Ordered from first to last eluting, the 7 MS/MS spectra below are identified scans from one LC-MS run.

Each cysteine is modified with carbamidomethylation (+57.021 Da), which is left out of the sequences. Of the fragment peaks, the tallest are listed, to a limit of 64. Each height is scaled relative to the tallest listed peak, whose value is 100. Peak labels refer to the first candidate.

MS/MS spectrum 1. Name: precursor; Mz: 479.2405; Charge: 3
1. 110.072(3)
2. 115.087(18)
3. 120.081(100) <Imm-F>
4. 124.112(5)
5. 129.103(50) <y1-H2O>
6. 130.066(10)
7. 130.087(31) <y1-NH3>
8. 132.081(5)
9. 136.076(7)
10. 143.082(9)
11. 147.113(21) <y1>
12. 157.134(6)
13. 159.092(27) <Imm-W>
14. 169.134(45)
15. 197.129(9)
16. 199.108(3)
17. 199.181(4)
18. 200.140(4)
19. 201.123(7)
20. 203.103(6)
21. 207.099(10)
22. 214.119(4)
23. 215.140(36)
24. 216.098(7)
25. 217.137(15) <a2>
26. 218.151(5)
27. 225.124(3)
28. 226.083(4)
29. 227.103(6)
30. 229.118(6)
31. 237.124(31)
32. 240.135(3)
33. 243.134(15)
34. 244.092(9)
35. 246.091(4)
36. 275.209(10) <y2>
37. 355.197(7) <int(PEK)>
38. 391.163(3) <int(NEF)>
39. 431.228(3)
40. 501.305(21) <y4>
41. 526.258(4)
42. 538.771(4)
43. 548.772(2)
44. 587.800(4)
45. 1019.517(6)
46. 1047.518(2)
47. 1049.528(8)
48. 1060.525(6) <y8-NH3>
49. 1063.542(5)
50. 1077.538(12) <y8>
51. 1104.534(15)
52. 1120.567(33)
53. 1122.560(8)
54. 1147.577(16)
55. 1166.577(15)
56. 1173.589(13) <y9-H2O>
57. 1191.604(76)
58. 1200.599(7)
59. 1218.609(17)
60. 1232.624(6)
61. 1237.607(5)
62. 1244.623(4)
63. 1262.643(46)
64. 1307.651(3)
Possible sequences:
* LMNEFNWPEKK, 0.90
Precursor error: +2.2 ppm
Share of listed intensity explained: 36%
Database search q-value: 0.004
Protein: Phospholipid-binding domain protein (FUT82_12620, A0A0B7GWB4)

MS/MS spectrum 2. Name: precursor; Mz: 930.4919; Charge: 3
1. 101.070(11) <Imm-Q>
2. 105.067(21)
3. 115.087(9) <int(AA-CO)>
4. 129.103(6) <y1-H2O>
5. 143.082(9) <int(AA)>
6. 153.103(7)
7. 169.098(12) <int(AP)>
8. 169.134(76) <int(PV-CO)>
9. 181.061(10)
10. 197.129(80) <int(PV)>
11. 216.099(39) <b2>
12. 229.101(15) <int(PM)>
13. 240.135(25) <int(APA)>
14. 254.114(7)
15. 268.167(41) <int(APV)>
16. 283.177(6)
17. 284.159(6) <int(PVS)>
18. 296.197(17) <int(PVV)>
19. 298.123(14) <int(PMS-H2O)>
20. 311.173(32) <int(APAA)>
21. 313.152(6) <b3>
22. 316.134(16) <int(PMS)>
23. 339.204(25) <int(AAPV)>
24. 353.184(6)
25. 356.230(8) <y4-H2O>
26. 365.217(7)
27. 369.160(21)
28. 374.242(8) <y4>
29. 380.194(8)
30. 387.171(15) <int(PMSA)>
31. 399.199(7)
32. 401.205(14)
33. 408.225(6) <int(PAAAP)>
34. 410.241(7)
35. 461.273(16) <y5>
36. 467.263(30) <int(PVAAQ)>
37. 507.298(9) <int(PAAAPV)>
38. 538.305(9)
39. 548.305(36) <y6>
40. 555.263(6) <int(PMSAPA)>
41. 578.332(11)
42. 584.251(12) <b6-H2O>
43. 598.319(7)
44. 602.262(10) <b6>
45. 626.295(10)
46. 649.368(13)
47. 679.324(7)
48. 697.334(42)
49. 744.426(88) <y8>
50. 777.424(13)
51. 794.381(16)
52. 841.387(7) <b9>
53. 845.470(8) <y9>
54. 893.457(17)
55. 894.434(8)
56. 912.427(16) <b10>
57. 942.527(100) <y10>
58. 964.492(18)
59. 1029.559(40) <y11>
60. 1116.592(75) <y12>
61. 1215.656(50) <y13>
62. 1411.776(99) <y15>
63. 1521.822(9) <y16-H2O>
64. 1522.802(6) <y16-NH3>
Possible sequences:
* SQPMSAPAAAPVAAQPVVSSPTPVSSGGLK, 0.99
Precursor error: +3.9 ppm
Share of listed intensity explained: 79%
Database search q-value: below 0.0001
Protein: Biotin/lipoyl-binding protein (gcdC, A0A0B7GRN3)

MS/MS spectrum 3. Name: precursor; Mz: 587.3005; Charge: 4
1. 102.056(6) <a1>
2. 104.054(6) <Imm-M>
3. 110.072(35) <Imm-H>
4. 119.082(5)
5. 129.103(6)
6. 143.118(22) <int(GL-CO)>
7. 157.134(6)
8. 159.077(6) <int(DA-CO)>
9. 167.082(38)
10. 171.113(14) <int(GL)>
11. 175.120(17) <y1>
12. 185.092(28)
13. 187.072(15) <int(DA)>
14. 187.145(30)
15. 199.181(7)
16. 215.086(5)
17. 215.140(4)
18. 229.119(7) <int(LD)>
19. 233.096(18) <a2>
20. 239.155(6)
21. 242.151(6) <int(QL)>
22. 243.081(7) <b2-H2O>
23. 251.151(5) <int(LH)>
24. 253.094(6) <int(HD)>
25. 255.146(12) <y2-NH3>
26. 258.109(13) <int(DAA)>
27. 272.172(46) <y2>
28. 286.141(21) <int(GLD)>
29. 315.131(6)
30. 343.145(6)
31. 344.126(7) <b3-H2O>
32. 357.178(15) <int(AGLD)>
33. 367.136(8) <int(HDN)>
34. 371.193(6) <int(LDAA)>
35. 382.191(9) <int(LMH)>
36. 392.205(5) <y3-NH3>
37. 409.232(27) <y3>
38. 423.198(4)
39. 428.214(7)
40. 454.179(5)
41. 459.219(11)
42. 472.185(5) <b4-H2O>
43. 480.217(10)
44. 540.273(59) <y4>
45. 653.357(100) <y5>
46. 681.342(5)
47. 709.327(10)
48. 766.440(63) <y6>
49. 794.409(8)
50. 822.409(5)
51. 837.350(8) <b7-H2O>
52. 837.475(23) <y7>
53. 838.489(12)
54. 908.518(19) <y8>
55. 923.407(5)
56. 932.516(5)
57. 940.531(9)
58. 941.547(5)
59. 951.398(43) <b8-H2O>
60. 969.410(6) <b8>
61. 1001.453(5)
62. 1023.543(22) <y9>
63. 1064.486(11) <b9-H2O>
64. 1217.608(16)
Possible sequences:
* EMTQLHDNIAGLDAAILMHPR, 0.99
Precursor error: +4.6 ppm
Share of listed intensity explained: 72%
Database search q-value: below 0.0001
Protein: Glycine--tRNA ligase (glyQS, A0A0B7GZ58)

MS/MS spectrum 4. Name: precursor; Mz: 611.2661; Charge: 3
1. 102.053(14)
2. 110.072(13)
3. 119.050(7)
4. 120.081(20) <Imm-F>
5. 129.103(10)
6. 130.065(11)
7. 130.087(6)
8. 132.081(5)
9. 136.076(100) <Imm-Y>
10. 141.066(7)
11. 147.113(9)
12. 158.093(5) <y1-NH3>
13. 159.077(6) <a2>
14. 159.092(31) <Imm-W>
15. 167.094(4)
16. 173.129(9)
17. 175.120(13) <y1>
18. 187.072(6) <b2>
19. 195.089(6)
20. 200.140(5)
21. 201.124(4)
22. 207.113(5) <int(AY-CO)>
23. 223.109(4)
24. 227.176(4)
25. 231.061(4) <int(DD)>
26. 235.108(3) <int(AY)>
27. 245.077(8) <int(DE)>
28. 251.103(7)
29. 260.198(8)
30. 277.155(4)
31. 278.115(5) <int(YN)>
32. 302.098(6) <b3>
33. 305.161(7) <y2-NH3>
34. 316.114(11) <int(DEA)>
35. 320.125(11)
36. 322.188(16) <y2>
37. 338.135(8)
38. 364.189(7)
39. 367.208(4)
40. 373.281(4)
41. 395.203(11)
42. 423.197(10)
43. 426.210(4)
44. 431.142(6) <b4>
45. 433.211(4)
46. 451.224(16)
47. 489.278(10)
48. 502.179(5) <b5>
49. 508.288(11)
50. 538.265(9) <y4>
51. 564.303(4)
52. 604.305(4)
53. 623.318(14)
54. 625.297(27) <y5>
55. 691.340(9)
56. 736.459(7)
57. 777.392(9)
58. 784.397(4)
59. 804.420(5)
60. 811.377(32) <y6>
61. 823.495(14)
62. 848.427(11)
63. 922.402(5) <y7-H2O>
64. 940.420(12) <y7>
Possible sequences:
* ADDEAYNIEWSSEFR, 0.99
Precursor error: +3.7 ppm
Share of listed intensity explained: 52%
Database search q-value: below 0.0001
Looks chimeric with: SIGHIDPGAYSSYLIIK (3+, m/z 612.00): y1 (147.113); b2 (201.124); y2 (260.198); y3 (373.281); b4 (395.203); b5 (508.288); b6 (623.318); y6 (736.459); b8 (777.392); y7 (823.495); b9 (848.427)

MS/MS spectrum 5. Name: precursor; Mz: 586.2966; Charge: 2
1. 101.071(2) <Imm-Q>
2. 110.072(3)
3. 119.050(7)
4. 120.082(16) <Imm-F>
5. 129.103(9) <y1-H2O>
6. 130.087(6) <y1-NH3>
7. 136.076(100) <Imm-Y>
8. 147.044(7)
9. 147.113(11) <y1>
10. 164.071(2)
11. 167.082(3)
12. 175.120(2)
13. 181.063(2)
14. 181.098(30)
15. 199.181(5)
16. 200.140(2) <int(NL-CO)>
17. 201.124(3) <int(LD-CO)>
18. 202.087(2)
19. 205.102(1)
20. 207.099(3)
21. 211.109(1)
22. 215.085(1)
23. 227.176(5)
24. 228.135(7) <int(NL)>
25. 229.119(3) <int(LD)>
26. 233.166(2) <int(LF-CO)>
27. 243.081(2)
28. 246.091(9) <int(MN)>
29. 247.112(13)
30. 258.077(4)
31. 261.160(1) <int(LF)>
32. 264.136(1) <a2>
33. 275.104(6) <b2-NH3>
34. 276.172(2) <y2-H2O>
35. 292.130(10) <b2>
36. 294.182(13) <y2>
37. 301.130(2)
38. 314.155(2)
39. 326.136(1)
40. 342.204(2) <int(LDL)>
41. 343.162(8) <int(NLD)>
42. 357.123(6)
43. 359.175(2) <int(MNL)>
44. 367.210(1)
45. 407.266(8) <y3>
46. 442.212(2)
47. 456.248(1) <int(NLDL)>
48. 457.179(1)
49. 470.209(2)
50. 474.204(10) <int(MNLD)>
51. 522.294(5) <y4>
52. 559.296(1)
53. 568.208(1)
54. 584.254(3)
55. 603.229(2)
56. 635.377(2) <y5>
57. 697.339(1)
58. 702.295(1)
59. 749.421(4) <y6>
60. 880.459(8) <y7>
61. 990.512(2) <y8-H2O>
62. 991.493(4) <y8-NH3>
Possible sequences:
* YQMNLDLFK, 0.99
Precursor error: +3.7 ppm
Share of listed intensity explained: 68%
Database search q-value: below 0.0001

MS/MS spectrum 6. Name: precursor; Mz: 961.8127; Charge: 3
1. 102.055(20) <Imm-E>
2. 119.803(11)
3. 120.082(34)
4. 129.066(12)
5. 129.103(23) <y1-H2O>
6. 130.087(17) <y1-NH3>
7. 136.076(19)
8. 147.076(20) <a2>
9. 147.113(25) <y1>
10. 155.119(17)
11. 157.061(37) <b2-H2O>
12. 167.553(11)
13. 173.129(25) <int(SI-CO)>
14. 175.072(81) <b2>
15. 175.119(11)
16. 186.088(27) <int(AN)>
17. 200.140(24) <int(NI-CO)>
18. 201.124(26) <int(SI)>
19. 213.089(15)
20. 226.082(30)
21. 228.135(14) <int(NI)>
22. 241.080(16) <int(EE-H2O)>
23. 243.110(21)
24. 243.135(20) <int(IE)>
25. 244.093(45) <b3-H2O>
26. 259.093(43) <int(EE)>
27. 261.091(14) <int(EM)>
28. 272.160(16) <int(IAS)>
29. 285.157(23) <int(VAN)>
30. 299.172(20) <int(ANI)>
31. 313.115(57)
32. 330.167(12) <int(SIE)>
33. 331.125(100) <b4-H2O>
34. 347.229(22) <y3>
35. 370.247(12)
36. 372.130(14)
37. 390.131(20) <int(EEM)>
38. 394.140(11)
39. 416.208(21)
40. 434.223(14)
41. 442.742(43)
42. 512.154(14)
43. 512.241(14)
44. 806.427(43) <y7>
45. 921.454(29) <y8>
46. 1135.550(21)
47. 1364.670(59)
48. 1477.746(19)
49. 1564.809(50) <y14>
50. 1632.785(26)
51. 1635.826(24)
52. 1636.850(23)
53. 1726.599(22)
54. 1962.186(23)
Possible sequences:
* SSSSIEEMVANIASITQTIDKTDDSIK, 0.90
Precursor error: +3.3 ppm
Share of listed intensity explained: 58%
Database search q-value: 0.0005

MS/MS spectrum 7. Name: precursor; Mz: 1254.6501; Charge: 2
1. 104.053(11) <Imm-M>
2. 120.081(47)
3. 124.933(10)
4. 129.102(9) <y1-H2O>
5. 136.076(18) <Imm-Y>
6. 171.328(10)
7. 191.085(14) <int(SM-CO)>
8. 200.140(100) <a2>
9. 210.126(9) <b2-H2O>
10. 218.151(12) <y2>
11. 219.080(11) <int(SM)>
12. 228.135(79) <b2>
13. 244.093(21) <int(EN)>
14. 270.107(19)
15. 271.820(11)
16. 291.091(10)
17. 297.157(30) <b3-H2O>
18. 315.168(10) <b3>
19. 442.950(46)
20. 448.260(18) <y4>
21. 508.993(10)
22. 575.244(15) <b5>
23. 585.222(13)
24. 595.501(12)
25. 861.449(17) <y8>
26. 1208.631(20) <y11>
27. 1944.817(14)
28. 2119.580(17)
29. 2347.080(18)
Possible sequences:
* NISMENINTALVAYLANLDMVAK, 0.90
Precursor error: +3.7 ppm
Share of listed intensity explained: 63%
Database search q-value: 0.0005
Protein: Serine hydroxymethyltransferase (glyA, A0A0B7GS79)

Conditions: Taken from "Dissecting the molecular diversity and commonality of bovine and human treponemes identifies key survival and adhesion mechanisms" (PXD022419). Experimental condition: material: cell pellet. The proteins were cleaved with trypsin. The measurements were made on Q Exactive.